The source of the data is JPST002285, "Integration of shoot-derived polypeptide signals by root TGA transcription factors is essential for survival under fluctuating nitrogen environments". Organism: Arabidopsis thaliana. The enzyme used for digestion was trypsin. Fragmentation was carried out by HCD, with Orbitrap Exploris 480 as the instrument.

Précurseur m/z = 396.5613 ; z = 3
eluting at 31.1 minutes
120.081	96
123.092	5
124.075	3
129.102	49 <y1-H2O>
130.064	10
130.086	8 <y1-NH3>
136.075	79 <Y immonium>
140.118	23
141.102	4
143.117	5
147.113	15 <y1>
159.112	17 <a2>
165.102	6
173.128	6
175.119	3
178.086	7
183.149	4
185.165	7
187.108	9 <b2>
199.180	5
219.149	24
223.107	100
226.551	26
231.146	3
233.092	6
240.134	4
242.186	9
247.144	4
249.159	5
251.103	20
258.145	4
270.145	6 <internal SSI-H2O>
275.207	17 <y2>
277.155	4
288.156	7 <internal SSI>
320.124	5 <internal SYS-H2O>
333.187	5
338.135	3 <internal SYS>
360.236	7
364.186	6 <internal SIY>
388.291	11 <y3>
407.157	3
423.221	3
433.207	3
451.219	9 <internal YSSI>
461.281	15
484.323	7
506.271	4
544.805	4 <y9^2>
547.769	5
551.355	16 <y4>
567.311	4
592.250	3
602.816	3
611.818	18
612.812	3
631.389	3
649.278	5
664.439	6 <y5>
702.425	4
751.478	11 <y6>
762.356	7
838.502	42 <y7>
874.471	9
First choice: VSYSSIYLKK, confident
Mods: none
Calculated mass: 1186.6598 Da
Error: +1.9 ppm
Observed mass: 1186.662 Da
Probable co-eluting peptide: FVIGGPHGDAGLTGRK/4 at m/z 396.22, with b2 247.144, y3 360.236, y4 461.281, y6 631.389, y7 702.425, y9 874.471